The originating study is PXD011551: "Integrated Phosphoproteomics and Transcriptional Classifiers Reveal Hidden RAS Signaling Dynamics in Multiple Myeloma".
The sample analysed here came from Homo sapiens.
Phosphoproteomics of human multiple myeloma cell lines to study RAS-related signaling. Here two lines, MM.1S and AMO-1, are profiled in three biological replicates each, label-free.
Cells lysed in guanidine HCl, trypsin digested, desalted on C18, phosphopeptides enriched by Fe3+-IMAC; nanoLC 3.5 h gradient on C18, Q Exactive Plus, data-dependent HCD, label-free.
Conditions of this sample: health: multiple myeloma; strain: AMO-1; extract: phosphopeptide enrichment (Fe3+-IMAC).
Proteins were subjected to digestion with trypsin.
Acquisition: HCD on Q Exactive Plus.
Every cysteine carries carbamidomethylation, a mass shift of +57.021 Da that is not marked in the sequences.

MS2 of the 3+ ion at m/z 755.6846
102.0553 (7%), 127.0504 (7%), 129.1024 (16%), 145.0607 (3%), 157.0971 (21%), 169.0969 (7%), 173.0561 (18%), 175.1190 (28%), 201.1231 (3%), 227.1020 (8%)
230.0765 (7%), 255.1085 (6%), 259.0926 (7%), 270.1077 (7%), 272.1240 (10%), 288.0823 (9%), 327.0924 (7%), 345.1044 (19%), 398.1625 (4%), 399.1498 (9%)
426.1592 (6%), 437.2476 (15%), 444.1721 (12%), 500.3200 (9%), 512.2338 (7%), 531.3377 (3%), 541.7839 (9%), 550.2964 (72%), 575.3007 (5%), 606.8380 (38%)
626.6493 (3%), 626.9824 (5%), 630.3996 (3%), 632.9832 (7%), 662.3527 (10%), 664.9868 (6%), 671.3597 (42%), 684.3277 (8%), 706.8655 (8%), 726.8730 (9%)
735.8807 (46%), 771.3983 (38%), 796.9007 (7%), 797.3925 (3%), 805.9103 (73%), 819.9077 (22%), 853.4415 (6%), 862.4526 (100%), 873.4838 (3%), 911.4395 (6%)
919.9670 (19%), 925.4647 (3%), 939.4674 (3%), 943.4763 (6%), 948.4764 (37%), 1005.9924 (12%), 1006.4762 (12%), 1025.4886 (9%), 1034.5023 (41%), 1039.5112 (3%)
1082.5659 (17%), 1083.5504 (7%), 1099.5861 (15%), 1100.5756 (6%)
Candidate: VGDGDLS(+79.97)AEEIPENEVSLRR (confident)
Molecular formula: C90H150N27O39P
Theoretical neutral mass: 2264.0322 Da
Bond coverage: 12 of 19
Protein's organism: Homo sapiens
Precursor neutral mass: 2264.032 Da
Order not shown by the fragments: V1-G2, G4-D5, L6-S7, P12-E13, N14-E15, S17-R19
Marked peaks:
mz,ion
862.4526,y15-H3PO4++
805.9103,y14-H3PO4++
550.2964,y9++
735.8807,y12++
671.3597,y11++
1034.5023,y19-H3PO4++
606.8380,y10++
771.3983,y13++
948.4764,y17-H3PO4++
175.1190,y1+
157.0971,b2+
919.9670,y16-H3PO4++
345.1044,int. GDGD
173.0561,int. GD
1082.5659,y9-NH3+
129.1024,a2+
1099.5861,y9+
437.2476,y7++
444.1721,b5+
1005.9924,y18-H3PO4++
662.3527,y11-H2O++
272.1240,b3+
288.0823,int. DGD
541.7839,y9-NH3++
726.8730,y12-H2O++
227.1020,int. PE
259.0926,int. EE
102.0553,Imm-E
230.0765,int. GDG
426.1592,b5-H2O+
911.4395,y15++
201.1231,int. SL
145.0607,int. GD-CO
873.4838,y7+
630.3996,y5+
531.3377,y4+